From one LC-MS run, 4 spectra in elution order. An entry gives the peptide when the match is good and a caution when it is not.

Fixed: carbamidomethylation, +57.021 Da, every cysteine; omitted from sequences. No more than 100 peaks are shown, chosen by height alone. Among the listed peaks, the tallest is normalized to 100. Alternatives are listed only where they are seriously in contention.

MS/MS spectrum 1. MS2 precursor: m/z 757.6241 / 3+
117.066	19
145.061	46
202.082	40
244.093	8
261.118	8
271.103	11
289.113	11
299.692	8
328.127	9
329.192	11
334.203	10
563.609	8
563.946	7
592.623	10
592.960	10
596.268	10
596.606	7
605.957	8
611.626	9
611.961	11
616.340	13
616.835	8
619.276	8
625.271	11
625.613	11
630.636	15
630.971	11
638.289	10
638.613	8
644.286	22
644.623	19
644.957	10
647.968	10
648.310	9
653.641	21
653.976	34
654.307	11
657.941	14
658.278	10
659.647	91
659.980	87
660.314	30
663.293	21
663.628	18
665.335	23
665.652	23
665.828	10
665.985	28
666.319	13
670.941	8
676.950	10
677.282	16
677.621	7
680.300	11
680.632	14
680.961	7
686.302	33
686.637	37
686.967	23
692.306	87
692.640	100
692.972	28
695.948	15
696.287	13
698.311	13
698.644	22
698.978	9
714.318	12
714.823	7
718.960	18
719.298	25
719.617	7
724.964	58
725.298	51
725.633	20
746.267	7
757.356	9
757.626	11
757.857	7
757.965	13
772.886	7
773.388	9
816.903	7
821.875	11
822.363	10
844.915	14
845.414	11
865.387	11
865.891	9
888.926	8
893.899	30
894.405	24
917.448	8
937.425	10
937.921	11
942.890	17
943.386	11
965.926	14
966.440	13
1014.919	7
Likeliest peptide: SGGSGSES[Phospho]DHTTRS[Phospho]S[Phospho]LRGPR 40%; alternatively SGGSGSES[Phospho]DHTT[Phospho]RSS[Phospho]LRGPR 20%; alternatively SGGSGSES[Phospho]DHT[Phospho]TRSS[Phospho]LRGPR 15%; alternatively SGGSGSES[Phospho]DHTT[Phospho]RS[Phospho]SLRGPR 10%; alternatively none of these 15%
Localization is not certain.
Peaks accounted for (first sequence):
329.192 → y3
299.692 → y5^2+
714.318 → y11^2+
145.061 → b2
202.082 → b3
289.113 → b4
334.203 → y6-H3PO4^2+
665.335 → y11-H3PO4^2+
942.890 → y16-H3PO4^2+
1014.919 → y18-H3PO4^2+
271.103 → b4-H2O
328.127 → b5-H2O
746.267 → b9-H3PO4
117.066 → a2
261.118 → a4
724.964 → precursor-H3PO4^3+
757.626 → precursor^3+
714.823 → y11^2+ M+1
725.298 → precursor-H3PO4^3+ M+1
725.633 → precursor-H3PO4^3+ M+2
757.965 → precursor^3+ M+1
943.386 → y16-H3PO4^2+ M+1

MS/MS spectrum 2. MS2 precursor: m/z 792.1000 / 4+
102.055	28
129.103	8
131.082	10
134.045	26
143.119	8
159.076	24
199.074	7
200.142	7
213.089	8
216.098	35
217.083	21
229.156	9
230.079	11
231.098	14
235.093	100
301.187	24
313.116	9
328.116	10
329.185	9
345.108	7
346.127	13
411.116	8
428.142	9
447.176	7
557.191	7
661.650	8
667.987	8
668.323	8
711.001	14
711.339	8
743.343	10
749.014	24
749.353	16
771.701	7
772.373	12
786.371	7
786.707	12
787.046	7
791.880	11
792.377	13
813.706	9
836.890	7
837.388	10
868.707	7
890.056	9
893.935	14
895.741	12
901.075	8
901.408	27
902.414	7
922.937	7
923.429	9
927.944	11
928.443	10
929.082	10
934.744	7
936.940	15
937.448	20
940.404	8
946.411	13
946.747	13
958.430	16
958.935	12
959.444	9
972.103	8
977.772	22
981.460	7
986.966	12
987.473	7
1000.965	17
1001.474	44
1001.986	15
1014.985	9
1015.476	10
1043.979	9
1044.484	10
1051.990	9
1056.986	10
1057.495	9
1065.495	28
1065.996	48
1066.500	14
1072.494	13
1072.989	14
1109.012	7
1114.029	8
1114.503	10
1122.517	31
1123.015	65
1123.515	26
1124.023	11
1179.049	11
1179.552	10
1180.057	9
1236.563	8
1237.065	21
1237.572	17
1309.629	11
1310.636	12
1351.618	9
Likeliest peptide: TGGIGDSRPPSFHPHAGGGSQENLDNDTETD 99%
Calculated mass: 3164.3667 Da
Cleavage: one end was not made by the enzyme
Residues whose order the peaks leave open: T1-G2, G5-H13, P14-H15, A16-S20, N26-D27
Peaks accounted for:
134.045 → y1
235.093 → y2
946.411 → y27^3+
159.076 → b2
216.098 → b3
329.185 → b4
1309.629 → b13
772.373 → b15^2+
936.940 → b20^2+
1000.965 → b21^2+
1065.495 → b22^2+
1122.517 → b23^2+
1179.049 → b24^2+
786.371 → b24^3+
1236.563 → b25^2+
901.075 → b27^3+
934.744 → b28^3+
977.772 → b29^3+
217.083 → y2-H2O
346.127 → y3-H2O
447.176 → y4-H2O
927.944 → b20-H2O^2+
1056.986 → b22-NH3^2+
131.082 → a2
301.187 → a4
102.055 → imm. E
786.707 → b24^3+ M+1
787.046 → b24^3+ M+2
901.408 → b27^3+ M+1
928.443 → b20-H2O^2+ M+1
937.448 → b20^2+ M+1
946.747 → y27^3+ M+1
1057.495 → b22-NH3^2+ M+1
1065.996 → b22^2+ M+1
1066.500 → b22^2+ M+2
1123.015 → b23^2+ M+1
1123.515 → b23^2+ M+2
1124.023 → b23^2+ M+3
1179.552 → b24^2+ M+1
1180.057 → b24^2+ M+2
1237.065 → b25^2+ M+1
1237.572 → b25^2+ M+2
1310.636 → b13 M+1

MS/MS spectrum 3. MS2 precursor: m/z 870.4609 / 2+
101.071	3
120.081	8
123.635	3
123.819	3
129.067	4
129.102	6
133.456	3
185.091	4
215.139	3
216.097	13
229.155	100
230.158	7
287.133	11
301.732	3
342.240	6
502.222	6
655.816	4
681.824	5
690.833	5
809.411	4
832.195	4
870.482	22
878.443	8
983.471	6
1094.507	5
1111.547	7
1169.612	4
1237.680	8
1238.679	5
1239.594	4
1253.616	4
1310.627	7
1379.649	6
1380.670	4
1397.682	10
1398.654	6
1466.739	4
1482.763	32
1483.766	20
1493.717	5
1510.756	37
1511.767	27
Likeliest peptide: not identified

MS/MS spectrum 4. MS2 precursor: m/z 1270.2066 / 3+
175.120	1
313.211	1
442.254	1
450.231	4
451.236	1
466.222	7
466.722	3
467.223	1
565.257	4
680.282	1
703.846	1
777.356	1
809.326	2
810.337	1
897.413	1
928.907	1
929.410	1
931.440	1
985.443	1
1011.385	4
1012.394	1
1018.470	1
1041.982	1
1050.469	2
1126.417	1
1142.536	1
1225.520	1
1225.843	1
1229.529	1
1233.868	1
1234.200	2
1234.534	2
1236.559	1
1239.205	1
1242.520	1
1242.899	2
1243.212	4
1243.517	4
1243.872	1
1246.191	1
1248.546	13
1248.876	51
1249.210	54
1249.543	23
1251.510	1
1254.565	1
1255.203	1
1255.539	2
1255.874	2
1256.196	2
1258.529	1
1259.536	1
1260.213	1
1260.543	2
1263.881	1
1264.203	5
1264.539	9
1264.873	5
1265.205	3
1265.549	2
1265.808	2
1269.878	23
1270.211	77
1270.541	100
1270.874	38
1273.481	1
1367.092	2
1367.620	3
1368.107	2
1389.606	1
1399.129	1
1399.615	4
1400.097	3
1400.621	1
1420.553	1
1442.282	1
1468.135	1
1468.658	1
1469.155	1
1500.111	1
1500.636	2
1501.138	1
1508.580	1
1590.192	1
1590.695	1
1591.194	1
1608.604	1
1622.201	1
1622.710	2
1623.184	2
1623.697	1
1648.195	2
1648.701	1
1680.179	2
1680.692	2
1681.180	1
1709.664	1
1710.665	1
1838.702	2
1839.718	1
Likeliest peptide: RREPGGYDSSSTLM[Oxidation]SSELETTSFFDSDEDDSTSR with an M+1 precursor 99%
Calculated mass: 3806.5973 Da
Residues whose order the peaks leave open: P4-D8, S10-L13, S15-E17, T21-S22, S26-D27, S31-S33
Peaks accounted for:
175.120 → y1
450.231 → y4
565.257 → y5
680.282 → y6
809.326 → y7
1011.385 → y9
1126.417 → y10
1273.481 → y11
1420.553 → y12
1608.604 → y14
1709.664 → y15
1838.702 → y16
313.211 → b2
442.254 → b3
931.440 → b8
466.222 → b8^2+
1018.470 → b9
703.846 → b13^2+
777.356 → b14^2+
928.907 → b17^2+
985.443 → b18^2+
1399.129 → b25^2+
1622.201 → b29^2+
1622.710 → b15-H2O
1259.536 → b23-NH3^2+
1248.546 → precursor-CH4SO^3+
1263.881 → precursor-H2O^3+
1264.203 → precursor-NH3^3+
1269.878 → precursor^3+
451.236 → y4 M+1
466.722 → b8^2+ M+1
467.223 → b8^2+ M+2
929.410 → b17^2+ M+1
1012.394 → y9 M+1
1248.876 → precursor-CH4SO^3+ M+1
1249.210 → precursor-CH4SO^3+ M+2
1249.543 → precursor-CH4SO^3+ M+3
1264.539 → precursor-NH3^3+ M+1
1264.873 → precursor-NH3^3+ M+2
1265.205 → precursor-NH3^3+ M+3
1270.211 → precursor^3+ M+1
1270.541 → precursor^3+ M+2
1270.874 → precursor^3+ M+3
1710.665 → y15 M+1
1839.718 → y16 M+1

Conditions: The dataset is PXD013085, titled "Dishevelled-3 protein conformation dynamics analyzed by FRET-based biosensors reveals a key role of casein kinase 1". The origin of the sample is Homo sapiens. Experimental condition: strain: HEK293; material: immunoprecipitated FLAG-DVL3 gel band from cells; genotype: FLAG-DVL3 overexpression; extract: TiO2 phosphopeptide enrichment; method: nanoLC-MS/MS DDA HCD, 65 min gradient. Enzyme: trypsin. Fragmentation was carried out by HCD.